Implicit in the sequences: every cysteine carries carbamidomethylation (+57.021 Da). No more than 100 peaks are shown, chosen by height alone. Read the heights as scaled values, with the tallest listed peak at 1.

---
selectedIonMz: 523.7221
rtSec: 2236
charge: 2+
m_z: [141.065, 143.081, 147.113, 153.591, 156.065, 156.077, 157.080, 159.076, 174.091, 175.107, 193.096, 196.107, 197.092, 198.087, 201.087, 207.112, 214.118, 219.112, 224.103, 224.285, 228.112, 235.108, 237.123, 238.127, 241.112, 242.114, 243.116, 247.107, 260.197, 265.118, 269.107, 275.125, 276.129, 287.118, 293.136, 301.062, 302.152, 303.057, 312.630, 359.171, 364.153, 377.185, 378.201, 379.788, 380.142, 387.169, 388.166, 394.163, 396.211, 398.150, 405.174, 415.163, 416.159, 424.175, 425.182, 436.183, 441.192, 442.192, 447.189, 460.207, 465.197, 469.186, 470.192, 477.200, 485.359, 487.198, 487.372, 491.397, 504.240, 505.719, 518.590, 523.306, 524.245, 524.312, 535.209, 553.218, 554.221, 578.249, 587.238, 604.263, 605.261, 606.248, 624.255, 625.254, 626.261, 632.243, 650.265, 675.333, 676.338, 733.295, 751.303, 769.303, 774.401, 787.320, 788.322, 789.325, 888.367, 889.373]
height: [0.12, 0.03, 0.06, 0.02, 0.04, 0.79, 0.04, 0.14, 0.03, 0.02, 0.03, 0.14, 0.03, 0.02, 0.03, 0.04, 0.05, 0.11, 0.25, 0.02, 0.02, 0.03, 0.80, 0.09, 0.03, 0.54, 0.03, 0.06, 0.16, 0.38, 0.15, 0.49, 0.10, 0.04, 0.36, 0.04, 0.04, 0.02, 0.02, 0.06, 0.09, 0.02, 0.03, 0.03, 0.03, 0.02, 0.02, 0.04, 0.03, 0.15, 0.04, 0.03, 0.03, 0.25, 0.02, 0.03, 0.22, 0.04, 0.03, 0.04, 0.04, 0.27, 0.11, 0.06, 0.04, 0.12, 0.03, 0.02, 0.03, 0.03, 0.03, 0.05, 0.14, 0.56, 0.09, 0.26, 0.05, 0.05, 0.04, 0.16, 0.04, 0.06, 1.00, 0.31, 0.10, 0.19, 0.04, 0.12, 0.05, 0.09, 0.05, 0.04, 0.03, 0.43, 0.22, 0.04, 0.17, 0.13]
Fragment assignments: 156.077 y1+ +H | 293.136 y2+ +H | 424.175 y3+ +M | 553.218 y4+ +E | 624.255 y5+ +A | 312.630 y5++ | 787.320 y6+ +Y | 394.163 y6++ | 888.367 y7+ +T | 159.076 b2+ +GT | 275.125 y2-H2O+ | 535.209 y4-H2O+ | 606.248 y5-H2O+ | 769.303 y6-H2O+ | 141.065 b2-H2O+ | 242.114 b3-H2O+ | 405.174 b4-H2O+ | 201.087 internal AE | 207.112 internal YA-CO | 235.108 internal YA | 237.123 internal TY-CO | 241.112 internal MH-CO | 247.107 internal TY-H2O | 265.118 internal TY | 269.107 internal MH | 364.153 internal YAE | 398.150 internal EMH | 465.197 internal TYAE | 469.186 internal AEMH | 157.080 y1+ 13C | 238.127 internal TY-CO 13C | 243.116 b3-H2O+ 13C | 276.129 y2-H2O+ 13C | 425.182 y3+ 13C | 470.192 internal AEMH 13C | 554.221 y4+ 13C | 625.254 y5+ 13C | 626.261 y5+ 13C2 | 788.322 y6+ 13C | 789.325 y6+ 13C2 | 889.373 y7+ 13C
Match: GTTYAEMHH
How sure: very strong, 99%
PTMs: none; Elemental formula: C44H63N13O15S; Monoisotopic mass: 1045.4287 Da; Cleavages seen: 7 of 8; Observed mass: 1045.430 Da; Residues the ladder does not order: G1-T2

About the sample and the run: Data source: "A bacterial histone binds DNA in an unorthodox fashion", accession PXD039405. The peptides result from digestion with trypsin. Fragmentation was carried out by HCD.